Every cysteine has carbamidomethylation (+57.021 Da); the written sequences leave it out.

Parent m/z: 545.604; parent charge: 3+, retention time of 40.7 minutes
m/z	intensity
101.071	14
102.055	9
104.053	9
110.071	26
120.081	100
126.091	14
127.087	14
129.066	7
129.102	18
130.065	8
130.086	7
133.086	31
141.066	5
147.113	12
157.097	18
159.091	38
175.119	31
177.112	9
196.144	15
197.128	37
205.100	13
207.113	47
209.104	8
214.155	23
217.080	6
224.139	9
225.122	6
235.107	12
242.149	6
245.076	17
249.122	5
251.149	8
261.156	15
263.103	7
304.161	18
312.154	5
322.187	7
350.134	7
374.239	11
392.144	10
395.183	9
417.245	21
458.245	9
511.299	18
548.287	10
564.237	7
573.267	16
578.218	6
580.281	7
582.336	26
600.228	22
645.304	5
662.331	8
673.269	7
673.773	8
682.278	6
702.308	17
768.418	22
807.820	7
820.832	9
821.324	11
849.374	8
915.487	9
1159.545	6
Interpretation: QLSFDEFWAHLNK (firm)
PTMs: none
Molecular formula: C77H107N19O21
Calculated mass: 1633.7889 Da
Share of listed intensity explained: 62%
Source protein: SCO5464 protein ( SC3D11.21protein ) (SCO5464, Q9L1E1)
Protein positions: 58-70
Neutral mass: 1633.790 Da
Marked peaks: 101.071 (a1); 102.055 (E immonium); 110.071 (H immonium); 120.081 (F immonium); 129.102 (y1-H2O); 130.086 (y1-NH3); 147.113 (y1); 159.091 (W immonium); 207.113 (internal SF-CO); 209.104 (internal AH); 214.155 (a2); 217.080 (internal DE-CO); 224.139 (b2-H2O); 225.122 (b2-NH3); 235.107 (internal SF); 242.149 (b2); 245.076 (internal DE); 251.149 (internal HL); 261.156 (y2); 263.103 (internal FD); 312.154 (b3-NH3); 322.187 (internal AHL); 350.134 (internal SFD); 374.239 (y3); 392.144 (internal FDE); 395.183 (internal WAH); 458.245 (y7 2+); 511.299 (y4); 573.267 (b5-H2O); 580.281 (y9 2+); 582.336 (y5); 645.304 (y10-NH3 2+); 702.308 (b6-H2O); 768.418 (y6); 849.374 (b7-H2O); 915.487 (y7); 1159.545 (y9)

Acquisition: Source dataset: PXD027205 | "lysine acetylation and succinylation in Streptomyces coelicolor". The material is from Streptomyces coelicolor. Recorded for this sample: strain: M145; material: mycelium cells; medium: TSB with 50 mM glucose; time: log phase, 2 days. Peptides were produced with trypsin as the protease. MS/MS on Q Exactive HF-X, fragmentation by HCD.